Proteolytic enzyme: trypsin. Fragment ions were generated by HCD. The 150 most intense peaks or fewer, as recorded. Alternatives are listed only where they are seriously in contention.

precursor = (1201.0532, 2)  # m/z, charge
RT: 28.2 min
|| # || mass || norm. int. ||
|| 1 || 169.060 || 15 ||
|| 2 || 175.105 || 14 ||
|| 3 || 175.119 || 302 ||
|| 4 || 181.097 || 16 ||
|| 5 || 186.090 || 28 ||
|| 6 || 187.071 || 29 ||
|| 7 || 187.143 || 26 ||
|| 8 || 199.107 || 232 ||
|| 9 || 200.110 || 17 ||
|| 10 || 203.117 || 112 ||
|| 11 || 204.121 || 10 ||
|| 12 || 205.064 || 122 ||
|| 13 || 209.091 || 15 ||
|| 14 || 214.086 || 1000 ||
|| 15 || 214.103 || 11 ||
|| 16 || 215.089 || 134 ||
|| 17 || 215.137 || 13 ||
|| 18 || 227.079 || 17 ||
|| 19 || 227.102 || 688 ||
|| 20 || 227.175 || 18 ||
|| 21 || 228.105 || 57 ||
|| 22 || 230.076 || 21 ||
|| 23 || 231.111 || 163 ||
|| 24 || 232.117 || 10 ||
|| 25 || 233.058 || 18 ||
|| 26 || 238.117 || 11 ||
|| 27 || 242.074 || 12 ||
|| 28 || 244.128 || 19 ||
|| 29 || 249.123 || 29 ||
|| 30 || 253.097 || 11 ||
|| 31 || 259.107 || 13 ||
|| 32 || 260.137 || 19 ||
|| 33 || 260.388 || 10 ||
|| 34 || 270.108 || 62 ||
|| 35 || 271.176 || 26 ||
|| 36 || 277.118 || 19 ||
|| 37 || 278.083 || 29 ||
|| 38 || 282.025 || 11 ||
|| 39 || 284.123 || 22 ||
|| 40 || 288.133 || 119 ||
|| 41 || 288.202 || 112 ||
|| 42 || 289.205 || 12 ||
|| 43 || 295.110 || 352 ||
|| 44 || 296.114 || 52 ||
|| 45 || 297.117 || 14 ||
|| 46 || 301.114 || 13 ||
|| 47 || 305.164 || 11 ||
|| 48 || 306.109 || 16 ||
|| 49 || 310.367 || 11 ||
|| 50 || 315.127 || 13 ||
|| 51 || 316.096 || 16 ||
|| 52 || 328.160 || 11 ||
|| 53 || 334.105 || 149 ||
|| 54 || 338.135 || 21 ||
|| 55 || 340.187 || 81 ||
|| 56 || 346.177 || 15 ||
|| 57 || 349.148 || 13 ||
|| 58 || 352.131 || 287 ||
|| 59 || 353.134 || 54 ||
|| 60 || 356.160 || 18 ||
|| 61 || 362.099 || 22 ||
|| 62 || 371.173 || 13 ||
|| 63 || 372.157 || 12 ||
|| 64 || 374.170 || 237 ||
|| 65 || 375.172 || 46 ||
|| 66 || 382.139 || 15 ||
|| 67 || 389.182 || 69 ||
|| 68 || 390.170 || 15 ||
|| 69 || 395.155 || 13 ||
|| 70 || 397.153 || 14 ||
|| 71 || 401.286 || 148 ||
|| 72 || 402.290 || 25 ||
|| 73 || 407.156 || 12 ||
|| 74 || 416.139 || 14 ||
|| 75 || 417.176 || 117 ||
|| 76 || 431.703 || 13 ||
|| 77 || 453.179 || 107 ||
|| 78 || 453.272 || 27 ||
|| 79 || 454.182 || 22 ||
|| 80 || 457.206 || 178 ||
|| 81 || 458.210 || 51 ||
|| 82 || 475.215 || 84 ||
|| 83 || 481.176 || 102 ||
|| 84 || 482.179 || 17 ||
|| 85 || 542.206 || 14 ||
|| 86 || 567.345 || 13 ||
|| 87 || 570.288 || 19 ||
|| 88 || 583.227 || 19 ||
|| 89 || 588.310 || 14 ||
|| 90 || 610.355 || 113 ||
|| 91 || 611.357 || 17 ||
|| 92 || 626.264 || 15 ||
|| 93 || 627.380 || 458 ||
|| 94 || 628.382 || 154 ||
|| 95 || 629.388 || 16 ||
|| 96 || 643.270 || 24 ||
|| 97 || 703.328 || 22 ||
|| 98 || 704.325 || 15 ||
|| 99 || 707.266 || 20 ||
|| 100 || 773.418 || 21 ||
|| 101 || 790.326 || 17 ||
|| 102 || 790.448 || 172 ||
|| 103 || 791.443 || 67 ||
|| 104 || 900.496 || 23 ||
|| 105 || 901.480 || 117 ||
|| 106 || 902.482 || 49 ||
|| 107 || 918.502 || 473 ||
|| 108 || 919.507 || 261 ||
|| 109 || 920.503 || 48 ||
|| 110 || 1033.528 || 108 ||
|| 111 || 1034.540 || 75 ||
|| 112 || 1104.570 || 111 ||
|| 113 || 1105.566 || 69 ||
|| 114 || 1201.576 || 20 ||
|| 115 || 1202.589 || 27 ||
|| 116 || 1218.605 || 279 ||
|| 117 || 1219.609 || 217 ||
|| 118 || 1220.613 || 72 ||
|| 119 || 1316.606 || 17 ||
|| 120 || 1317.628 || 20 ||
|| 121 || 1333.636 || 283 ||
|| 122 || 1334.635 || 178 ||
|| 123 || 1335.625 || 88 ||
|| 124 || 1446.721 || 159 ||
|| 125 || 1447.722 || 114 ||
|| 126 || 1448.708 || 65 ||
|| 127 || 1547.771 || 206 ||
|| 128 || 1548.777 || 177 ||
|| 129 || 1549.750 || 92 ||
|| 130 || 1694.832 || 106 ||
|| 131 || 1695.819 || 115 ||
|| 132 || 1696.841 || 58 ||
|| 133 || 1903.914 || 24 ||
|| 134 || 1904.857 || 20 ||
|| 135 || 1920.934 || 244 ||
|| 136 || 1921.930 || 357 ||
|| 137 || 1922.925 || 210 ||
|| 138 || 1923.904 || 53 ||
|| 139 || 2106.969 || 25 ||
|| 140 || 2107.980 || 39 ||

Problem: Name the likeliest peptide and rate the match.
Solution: FM[Oxidation]GEPEFTIDNADQYPEILR (very high, 99%)

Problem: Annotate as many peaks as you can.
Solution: y(1) (175.119); y(2) (288.202); y(3) (401.286); y(5) (627.380); y(6) (790.448); y(7) (918.502); y(8) (1033.528); y(9) (1104.570); y(10) (1218.605); y(11) (1333.636); y(12) (1446.721); y(13) (1547.771); y(14) (1694.832); y(16) (1920.934); b(2) (295.110); b(3) (352.131); b(4) (481.176); b(6) (707.266); y(2)-NH3 (271.176); y(5)-NH3 (610.355); y(6)-NH3 (773.418); y(7)-H2O (900.496); y(7)-NH3 (901.480); y(11)-NH3 (1316.606); y(16)-NH3 (1903.914); b(2)-CH4SO (231.111); b(3)-CH4SO (288.133); b(4)-CH4SO (417.176); b(6)-CH4SO (643.270); a(4) (453.179); GE-H2O internal (169.060); GE internal (187.071); TI-CO internal (187.143); EP-CO internal (199.107); M[Oxidation]G internal (205.064); EP-H2O internal (209.091); TI internal (215.137); EP internal (227.102); IL internal (227.175); DN internal (230.076); FT internal (249.123); EF-H2O internal (259.107); EF internal (277.118); GEP internal (284.123); DNA internal (301.114); ADQ internal (315.127); M[Oxidation]GE-H2O internal (316.096); M[Oxidation]GE internal (334.105); PEI internal (340.187); PEF-H2O internal (356.160); PEF internal (374.170); QYP internal (389.182); DQY internal (407.156); DNAD internal (416.139); PEIL internal (453.272); PEFT internal (475.215); PEFTID internal (703.328); EP-CO internal isotope (200.110); EP internal isotope (228.105); b(2)-CH4SO isotope (232.117); y(2) isotope (289.205); b(2) isotope (296.114); b(2) 2nd isotope (297.117); b(3) isotope (353.134); PEF internal isotope (375.172); y(3) isotope (402.290); a(4) isotope (454.182); b(4) isotope (482.179); y(5)-NH3 isotope (611.357); y(5) isotope (628.382); y(5) 2nd isotope (629.388); PEFTID internal isotope (704.325); y(7)-NH3 isotope (902.482); y(7) isotope (919.507); y(7) 2nd isotope (920.503); y(8) isotope (1034.540); y(9) isotope (1105.566); y(10) isotope (1219.609); y(10) 2nd isotope (1220.613); y(11) isotope (1334.635); y(12) isotope (1447.722); y(13) isotope (1548.777); y(16) isotope (1921.930); y(16) 2nd isotope (1922.925)